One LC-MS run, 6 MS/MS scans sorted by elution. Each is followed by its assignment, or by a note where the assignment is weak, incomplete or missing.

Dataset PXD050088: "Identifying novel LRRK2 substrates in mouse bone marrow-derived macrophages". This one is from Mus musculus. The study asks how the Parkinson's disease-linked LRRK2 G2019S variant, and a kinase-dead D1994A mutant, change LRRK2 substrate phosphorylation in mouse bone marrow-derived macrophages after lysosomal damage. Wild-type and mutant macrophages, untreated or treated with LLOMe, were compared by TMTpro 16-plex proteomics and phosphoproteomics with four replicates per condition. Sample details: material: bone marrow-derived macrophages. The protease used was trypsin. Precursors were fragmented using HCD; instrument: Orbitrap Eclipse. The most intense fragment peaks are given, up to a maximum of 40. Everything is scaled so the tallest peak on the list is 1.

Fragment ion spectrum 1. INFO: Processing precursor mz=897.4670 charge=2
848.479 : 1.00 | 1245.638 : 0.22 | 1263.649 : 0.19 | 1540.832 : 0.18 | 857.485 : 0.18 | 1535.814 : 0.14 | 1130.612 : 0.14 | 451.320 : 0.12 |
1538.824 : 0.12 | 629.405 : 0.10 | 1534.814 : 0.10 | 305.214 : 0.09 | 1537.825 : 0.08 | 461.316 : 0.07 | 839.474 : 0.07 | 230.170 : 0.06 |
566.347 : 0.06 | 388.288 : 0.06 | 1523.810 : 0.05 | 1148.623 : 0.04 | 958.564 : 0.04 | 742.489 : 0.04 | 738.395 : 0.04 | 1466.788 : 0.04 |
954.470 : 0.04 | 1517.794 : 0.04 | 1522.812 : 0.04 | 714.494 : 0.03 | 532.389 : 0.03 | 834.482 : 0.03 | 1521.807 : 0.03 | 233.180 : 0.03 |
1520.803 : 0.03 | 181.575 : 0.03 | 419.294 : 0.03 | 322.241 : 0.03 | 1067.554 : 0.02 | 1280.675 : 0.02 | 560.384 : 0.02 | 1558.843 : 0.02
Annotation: 451.32 (y1), 566.35 (y2), 738.40 (y4), 954.47 (y6), 1067.55 (y7), 461.32 (b1), 560.38 (b2), 629.41 (b3-H3PO4), 742.49 (b4-H3PO4), 958.56 (b6-H3PO4), 1130.61 (b8-H3PO4), 1245.64 (b9-H3PO4), 532.39 (a2), 848.48 (prec-H3PO4++), 305.21 (intact tag)
Peptide call: (+304.21)-RVS(+79.97)ISEGDDK(+304.21)
Estimated probability: 0.99
Formula: C60[13C]14H127N16[15N]4O28P | Explained intensity: 55% | Precursor neutral mass: 1792.919 Da

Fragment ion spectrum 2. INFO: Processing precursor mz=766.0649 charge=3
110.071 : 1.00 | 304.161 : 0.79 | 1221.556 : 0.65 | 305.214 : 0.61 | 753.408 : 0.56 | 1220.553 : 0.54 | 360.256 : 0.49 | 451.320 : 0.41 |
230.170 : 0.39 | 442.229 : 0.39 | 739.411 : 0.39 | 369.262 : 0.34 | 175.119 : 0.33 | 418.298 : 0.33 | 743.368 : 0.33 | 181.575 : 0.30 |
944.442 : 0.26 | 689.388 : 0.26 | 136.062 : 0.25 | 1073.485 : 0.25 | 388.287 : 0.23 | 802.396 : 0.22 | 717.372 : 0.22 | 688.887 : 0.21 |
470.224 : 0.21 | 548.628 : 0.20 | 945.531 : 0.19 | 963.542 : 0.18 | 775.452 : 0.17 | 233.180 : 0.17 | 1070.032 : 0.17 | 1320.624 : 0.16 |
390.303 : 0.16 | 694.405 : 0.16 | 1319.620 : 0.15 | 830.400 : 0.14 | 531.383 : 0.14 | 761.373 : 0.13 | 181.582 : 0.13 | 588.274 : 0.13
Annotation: 451.32 (y1), 761.37 (y10++), 418.30 (b1), 531.38 (b2), 775.45 (b4), 390.30 (a1), 305.21 (intact tag)
Peptide call: (+304.21)-LIEDNEY(+79.97)TARQGAK(+304.21)
Estimated probability: 0.80
Not ruled out: (+304.21)-LIEDNEYT(+79.97)ARQGAK(+304.21), probability 0.10
Precursor neutral mass: 2295.173 Da

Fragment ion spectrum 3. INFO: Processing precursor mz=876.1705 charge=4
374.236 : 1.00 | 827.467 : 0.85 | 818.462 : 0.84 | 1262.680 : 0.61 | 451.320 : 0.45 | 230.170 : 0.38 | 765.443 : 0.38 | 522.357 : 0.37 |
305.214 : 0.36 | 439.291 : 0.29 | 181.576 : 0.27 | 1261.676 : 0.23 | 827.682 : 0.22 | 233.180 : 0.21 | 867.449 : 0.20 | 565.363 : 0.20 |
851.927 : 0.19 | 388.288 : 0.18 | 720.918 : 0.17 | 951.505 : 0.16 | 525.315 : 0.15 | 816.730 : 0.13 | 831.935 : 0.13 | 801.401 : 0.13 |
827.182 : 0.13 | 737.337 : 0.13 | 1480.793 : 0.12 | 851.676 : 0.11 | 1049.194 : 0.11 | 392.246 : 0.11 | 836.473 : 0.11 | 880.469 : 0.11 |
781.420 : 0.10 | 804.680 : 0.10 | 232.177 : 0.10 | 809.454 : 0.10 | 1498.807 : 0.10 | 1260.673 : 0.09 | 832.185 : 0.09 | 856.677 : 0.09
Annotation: 451.32 (y1), 522.36 (y2), 765.44 (y5), 880.47 (y6), 951.51 (y7), 720.92 (y9++), 439.29 (b3-H3PO4++), 525.32 (b5-H3PO4++), 851.68 (prec-H3PO4++++), 305.21 (intact tag), 851.93 (prec-H3PO4++++ 13C)
Peptide call: (+304.21)-K(+304.21)GT(+79.97)GDC(+57.02)S(+79.97)DEEVDGK(+304.21)ADGADAK(+304.21)
Estimated probability: 0.90
Formula: C114[13C]28H235N29[15N]8O57P2S | Explained intensity: 28% | Precursor neutral mass: 3500.653 Da

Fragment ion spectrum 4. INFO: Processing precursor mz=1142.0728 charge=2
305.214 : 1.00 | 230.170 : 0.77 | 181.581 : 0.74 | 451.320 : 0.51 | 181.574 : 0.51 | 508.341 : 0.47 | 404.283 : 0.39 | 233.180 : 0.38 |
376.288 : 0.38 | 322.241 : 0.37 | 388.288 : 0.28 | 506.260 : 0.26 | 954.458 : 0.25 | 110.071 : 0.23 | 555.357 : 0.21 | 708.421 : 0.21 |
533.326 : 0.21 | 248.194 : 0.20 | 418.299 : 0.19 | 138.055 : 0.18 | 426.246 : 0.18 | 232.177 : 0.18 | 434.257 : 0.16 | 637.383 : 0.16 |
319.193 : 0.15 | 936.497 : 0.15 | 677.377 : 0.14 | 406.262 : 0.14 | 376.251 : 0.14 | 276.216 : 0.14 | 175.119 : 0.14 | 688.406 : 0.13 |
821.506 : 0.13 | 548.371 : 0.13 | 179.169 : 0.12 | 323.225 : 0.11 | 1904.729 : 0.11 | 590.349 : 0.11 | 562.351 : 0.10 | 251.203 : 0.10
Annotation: 451.32 (y1), 508.34 (y2), 637.38 (y3), 708.42 (y4), 821.51 (y5), 404.28 (b1), 533.33 (b2), 590.35 (b3), 677.38 (b4), 936.50 (b7), 376.29 (a1), 562.35 (a3), 305.21 (intact tag)
Peptide call: (+304.21)-VEGSSTASS(+79.97)GSQLAEGK(+304.21)
Estimated probability: 0.40
Not ruled out: (+304.21)-VEGSSTASSGS(+79.97)QLAEGK(+304.21), probability 0.25; (+304.21)-VEGSSTAS(+79.97)SGSQLAEGK(+304.21), probability 0.25; (+304.21)-VEGSS(+79.97)TASSGSQLAEGK(+304.21), probability 0.05
Precursor neutral mass: 2282.131 Da

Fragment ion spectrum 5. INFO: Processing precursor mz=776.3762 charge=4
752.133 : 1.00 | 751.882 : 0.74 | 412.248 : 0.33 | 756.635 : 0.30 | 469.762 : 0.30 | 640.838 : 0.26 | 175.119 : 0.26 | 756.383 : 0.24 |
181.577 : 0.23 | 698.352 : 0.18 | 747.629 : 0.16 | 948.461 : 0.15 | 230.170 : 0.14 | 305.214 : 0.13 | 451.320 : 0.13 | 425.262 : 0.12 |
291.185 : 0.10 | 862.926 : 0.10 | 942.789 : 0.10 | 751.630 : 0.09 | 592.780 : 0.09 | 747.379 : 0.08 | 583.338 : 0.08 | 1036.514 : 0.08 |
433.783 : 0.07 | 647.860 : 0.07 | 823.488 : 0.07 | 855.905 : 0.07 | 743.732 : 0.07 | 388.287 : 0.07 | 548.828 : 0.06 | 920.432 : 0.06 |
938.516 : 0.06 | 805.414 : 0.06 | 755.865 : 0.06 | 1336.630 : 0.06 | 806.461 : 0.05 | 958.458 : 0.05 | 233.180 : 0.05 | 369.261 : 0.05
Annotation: 175.12 (y1), 425.26 (y3), 291.19 (y4++), 823.49 (y6), 412.25 (y6++), 938.52 (y7), 469.76 (y7++), 640.84 (y10++), 698.35 (y11++), 755.87 (y12++), 855.91 (y14++), 920.43 (y15++), 369.26 (b1++), 433.78 (b2++), 548.83 (b4++), 806.46 (y6-NH3), 1036.51 (y8-NH3), 583.34 (b5-H3PO4++), 647.86 (b6-H3PO4++), 805.41 (b9-H3PO4++), 862.93 (b10-H3PO4++), 751.88 (prec-H3PO4++++), 305.21 (intact tag), 752.13 (prec-H3PO4++++ 13C)
Peptide call: (+304.21)-K(+304.21)ETES(+79.97)EAEDDNLDDLERHLR
Estimated probability: 0.90
Not ruled out: (+304.21)-K(+304.21)ET(+79.97)ESEAEDDNLDDLERHLR, probability 0.05
Formula: C113[13C]14H207N32[15N]4O51P | Explained intensity: 69% | Precursor neutral mass: 3101.476 Da

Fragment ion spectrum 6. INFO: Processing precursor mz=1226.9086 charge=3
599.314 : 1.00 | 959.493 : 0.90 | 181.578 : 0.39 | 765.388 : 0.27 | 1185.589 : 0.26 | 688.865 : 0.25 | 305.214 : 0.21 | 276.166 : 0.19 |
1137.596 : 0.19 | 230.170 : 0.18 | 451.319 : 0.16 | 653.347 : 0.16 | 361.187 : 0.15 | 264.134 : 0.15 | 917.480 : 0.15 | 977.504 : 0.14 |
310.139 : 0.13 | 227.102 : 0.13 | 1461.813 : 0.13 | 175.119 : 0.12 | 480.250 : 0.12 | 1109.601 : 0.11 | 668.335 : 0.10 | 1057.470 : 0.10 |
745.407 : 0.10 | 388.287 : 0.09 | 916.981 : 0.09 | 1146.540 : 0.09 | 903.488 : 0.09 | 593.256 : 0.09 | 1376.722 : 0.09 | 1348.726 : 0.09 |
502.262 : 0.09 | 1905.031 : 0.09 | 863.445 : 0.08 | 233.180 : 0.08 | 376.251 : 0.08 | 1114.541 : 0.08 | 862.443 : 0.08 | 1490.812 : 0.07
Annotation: 175.12 (y1), 276.17 (y2), 502.26 (y4), 599.31 (y5), 1057.47 (y9), 376.25 (b1), 1137.60 (b8), 653.35 (b10++), 1376.72 (b11), 688.87 (b11++), 745.41 (b12++), 916.98 (b16++), 668.34 (y6-H3PO4), 765.39 (y7-H3PO4), 862.44 (y8-H3PO4), 959.49 (y9-H3PO4), 480.25 (y9-H3PO4++), 1185.59 (y11-H3PO4), 1109.60 (a8), 1348.73 (a11), 227.10 (internal-EP), 305.21 (intact tag), 863.45 (y8-H3PO4 13C), 917.48 (b16++ 13C)
Peptide call: (+304.21)-AFRGQGSEPAAITGGQVGPET(+79.97)PEPPPS(+79.97)PPETR
Estimated probability: 0.90
Formula: C147[13C]7H243N41[15N]2O57P2 | Explained intensity: 70% | Precursor neutral mass: 3677.704 Da